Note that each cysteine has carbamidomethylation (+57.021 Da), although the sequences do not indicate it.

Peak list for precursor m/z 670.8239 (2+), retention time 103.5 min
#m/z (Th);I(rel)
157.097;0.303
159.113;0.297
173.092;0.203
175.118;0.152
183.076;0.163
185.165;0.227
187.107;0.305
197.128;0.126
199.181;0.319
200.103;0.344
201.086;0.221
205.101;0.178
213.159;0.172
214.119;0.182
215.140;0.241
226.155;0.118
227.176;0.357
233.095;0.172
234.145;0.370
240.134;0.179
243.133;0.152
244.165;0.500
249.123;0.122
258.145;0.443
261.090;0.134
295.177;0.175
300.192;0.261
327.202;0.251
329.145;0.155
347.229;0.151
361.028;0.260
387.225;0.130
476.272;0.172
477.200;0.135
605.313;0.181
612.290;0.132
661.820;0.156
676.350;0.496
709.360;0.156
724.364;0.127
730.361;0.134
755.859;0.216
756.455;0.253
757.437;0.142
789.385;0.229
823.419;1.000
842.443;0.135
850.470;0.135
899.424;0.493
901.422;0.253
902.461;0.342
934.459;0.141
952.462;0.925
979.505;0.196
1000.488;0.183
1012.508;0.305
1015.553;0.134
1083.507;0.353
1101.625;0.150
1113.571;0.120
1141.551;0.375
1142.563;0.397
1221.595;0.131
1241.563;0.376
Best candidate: VGTMEFAEEISK 99%
Modifications: none
Formula: C58H93N13O21S
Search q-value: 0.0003
Organism: Aquifex aeolicus
Observed mass: 1339.633 Da
Specificity: one end was not made by the enzyme
Order not shown by the fragments: S11-K12
Assigned peaks: 157.097 b2+, 234.145 y2+, 240.134 b3-H2O+, 258.145 b3+, 347.229 y3+, 476.272 y4+, 477.200 int. EFAE, 605.313 y5+, 612.290 y11-H2O++, 661.820 precursor-H2O++, 676.350 y6+, 823.419 y7+, 934.459 y8-H2O+, 952.462 y8+, 1083.507 y9+, 1241.563 y11+

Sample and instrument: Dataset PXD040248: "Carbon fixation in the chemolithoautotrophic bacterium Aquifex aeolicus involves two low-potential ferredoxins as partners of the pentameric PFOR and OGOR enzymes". Taxon: Aquifex aeolicus. Protein digestion was performed with trypsin. Fragmentation was carried out by HCD, with Q Exactive as the instrument.